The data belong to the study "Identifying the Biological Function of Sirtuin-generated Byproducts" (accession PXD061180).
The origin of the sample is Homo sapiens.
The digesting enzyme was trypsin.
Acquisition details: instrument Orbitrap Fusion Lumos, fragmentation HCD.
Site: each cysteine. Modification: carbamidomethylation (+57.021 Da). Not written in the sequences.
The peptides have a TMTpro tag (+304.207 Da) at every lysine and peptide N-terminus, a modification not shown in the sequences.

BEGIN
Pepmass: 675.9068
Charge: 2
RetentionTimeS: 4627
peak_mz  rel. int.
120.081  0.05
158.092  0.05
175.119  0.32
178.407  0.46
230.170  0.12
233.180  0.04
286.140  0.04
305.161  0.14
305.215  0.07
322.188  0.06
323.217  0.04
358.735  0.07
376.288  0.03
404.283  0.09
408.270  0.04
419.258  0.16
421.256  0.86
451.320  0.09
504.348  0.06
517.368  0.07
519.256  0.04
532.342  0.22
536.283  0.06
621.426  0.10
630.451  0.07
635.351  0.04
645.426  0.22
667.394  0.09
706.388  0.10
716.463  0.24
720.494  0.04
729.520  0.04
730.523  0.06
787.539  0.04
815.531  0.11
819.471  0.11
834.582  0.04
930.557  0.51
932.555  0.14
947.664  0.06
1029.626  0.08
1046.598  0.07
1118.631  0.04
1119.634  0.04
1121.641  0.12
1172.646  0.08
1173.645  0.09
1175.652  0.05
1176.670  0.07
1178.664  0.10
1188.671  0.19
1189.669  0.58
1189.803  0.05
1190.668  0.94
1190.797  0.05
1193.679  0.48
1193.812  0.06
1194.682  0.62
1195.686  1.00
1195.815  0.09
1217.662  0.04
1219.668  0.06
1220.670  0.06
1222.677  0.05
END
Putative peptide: NLLAVDVFR
How sure: almost certain
Elemental formula: C56[13C]7H104N14[15N]2O16
Precursor error: -0.1 ppm
Explained intensity: 37%
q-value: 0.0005
Species: Homo sapiens
Order taken from the database: none
Ions assigned: F immonium 120.081 | y1-NH3 158.092 | y1 175.119 | int AVD 286.140 | y2-NH3 305.161 | tag ion 305.215 | y2 322.188 | b1 419.258 | y3 421.256 | a2 504.348 | y4-NH3 519.256 | b2 532.342 | y4 536.283 | y5 635.351 | b3 645.426 | p-NH3++ 667.394 | y6 706.388 | b4 716.463 | a5 787.539 | b5 815.531 | y7 819.471 | b6 930.557 | y8 932.555 | b7 1029.626
Looks chimeric with: VLLVGLK (2+), giving y1 451.320 | b2 517.368 | y3 621.426 | b3 630.451 | y4 720.494 | b4 729.520